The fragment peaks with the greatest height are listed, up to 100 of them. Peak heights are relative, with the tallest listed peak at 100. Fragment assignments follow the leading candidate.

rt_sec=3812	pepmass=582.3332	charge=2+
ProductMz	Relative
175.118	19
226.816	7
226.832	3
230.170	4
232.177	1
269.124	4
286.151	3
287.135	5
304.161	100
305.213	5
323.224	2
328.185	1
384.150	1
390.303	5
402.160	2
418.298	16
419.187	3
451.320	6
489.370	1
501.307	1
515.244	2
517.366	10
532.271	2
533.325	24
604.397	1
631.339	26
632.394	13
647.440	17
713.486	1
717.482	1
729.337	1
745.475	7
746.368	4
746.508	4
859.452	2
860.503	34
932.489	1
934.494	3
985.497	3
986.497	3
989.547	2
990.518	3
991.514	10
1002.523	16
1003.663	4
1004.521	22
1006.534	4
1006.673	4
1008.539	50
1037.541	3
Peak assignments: y(1) +R at 175.118, y(2) +E at 304.161, y(3) +D at 419.187, y(4) +L at 532.271, y(5) +V at 631.339, y(6) +D at 746.368, b(1) +[+304.2071]-L at 418.298, b(2) +D at 533.325, b(3) +V at 632.394, b(4) +L at 745.475, b(5) +D at 860.503, b(6) +E at 989.547, y(2)-H2O at 286.151, y(2)-NH3 at 287.135, y(3)-NH3 at 402.160, y(4)-NH3 at 515.244, y(6)-NH3 at 729.337, a(1) at 390.303, a(3) at 604.397, a(4) at 717.482, DVL internal at 328.185, cleaved tag at 305.213
Ranking:
#1 [+304.2071]-LDVLDER, probability 99%
PTMs: a TMTpro tag on the N-terminus
Chemical formula: C44[13C]7H87N11[15N]2O17
Calculated monoisotopic mass: 1162.6518 Da
Bond coverage: 6 of 6

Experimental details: The enzyme used for digestion was trypsin. The mass spectrometer used for acquisition was Orbitrap Fusion Lumos.